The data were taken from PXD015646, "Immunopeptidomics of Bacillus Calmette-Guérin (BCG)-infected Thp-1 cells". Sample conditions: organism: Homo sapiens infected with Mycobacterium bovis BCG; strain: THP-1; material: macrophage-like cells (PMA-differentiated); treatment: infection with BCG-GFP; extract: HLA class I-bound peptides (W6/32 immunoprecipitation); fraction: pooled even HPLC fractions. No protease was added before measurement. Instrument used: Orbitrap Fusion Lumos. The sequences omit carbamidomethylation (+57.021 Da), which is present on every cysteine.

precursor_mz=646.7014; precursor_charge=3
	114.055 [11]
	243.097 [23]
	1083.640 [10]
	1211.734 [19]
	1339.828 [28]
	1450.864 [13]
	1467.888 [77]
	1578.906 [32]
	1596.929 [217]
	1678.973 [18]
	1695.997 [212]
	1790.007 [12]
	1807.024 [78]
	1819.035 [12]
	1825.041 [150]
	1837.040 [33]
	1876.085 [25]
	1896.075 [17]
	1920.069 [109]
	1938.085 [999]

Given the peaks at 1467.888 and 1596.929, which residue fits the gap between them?
The residue mass of glutamate (E) is 129.043, which matches the gap of 129.041.

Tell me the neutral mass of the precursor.
The value is 1937.082 Da, the product of (m/z − 1.00728) and 3.

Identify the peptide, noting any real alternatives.
  [Acetyl]-AEVEQKKKRTFRKFT (very high, 99%)

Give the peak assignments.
{"1083.640": "y8", "1211.734": "y9", "1339.828": "y10", "1467.888": "y11", "1596.929": "y12", "1695.997": "y13", "1825.041": "y14", "114.055": "b1", "243.097": "b2", "1819.035": "b14", "1450.864": "y11-NH3", "1578.906": "y12-H2O", "1678.973": "y13-NH3", "1807.024": "y14-H2O", "1938.085": "p"}

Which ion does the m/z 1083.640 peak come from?
The identity of the m/z 1083.640 peak is y8: the last 8 residues (KRTFRKFT), charge 1+.